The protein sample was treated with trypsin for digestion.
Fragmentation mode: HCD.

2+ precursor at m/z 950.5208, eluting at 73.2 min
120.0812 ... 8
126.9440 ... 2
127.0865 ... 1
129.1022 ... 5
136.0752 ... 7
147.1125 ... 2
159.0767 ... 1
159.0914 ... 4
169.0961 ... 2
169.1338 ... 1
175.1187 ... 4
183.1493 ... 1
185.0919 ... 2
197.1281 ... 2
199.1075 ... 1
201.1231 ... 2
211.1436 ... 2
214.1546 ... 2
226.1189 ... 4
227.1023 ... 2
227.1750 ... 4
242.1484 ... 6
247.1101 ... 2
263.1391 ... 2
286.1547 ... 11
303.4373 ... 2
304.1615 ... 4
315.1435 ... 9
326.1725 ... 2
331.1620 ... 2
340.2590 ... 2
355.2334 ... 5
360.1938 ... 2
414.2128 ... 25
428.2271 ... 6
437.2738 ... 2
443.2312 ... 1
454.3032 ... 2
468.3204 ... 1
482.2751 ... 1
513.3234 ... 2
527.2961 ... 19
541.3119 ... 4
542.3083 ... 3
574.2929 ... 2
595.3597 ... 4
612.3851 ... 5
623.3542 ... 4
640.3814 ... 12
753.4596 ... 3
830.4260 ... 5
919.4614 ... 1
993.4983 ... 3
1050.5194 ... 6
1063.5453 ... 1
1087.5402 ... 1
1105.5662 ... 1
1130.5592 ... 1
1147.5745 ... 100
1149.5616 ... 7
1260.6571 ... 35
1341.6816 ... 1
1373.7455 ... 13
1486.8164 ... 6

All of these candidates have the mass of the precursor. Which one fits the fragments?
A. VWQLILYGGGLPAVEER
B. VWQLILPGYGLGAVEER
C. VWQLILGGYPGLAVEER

Option B.

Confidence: confident, 99%
Peak annotations: 136.0752 (Imm-Y); 159.0914 (Imm-W); 175.1187 (y1); 183.1493 (internal LP-28); 211.1436 (internal LP); 214.1546 (internal QL-28); 227.1750 (internal LI); 242.1484 (internal QL); 286.1547 (b2); 304.1615 (y2); 315.1435 (internal WQ); 340.2590 (internal LIL); 355.2334 (internal QLI); 414.2128 (b3); 428.2271 (internal WQL); 468.3204 (internal QLIL); 527.2961 (b4); 541.3119 (internal WQLI); 574.2929 (y11(2+)); 612.3851 (a5); 623.3542 (b5-17); 640.3814 (b5); 753.4596 (b6); 993.4983 (y9); 1050.5194 (y10); 1147.5745 (y11); 1260.6571 (y12); 1373.7455 (y13); 1486.8164 (y14)